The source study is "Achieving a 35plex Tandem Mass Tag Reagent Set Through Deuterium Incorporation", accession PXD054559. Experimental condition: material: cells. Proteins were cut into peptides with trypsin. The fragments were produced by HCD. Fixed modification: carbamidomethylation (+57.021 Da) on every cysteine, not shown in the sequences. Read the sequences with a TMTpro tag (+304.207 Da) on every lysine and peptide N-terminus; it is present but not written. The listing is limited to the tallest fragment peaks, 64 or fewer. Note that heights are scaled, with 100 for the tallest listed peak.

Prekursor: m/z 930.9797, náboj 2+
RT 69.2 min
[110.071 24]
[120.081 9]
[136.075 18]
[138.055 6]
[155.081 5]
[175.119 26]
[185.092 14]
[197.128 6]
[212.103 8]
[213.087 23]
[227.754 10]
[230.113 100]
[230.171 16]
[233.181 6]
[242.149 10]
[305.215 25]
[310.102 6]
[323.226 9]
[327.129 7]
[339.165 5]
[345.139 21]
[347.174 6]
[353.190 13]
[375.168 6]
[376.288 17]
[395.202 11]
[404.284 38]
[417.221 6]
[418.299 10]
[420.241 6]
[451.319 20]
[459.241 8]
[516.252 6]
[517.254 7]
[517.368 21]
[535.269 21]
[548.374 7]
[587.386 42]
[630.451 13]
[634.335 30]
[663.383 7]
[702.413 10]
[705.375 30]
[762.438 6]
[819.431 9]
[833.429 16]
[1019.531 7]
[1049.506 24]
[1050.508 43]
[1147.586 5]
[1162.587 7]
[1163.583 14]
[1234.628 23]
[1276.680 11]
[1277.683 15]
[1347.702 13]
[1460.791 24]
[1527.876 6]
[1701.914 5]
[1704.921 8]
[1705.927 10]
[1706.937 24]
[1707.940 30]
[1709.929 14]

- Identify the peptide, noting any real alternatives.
  DDVAQTDLLQIDPN - 99%

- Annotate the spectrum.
  230.11 y2; 705.38 b4; 634.34 b3; 305.22 tag ion; 1049.51 b7; 213.09 y2-NH3; 535.27 b2; 345.14 y3; 833.43 b5; 212.10 y2-H2O; 1162.59 b8; 517.25 b2-H2O; 327.13 y3-H2O; 420.24 b1

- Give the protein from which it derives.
  Amino acid transporter heavy chain SLC3A2 (SLC3A2, P08195), residues 270 to 283.

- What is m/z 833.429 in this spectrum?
  Identity of m/z 833.429: b5 - the first 5 residues (DDVAQ), charge 1+.

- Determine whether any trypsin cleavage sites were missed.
  No.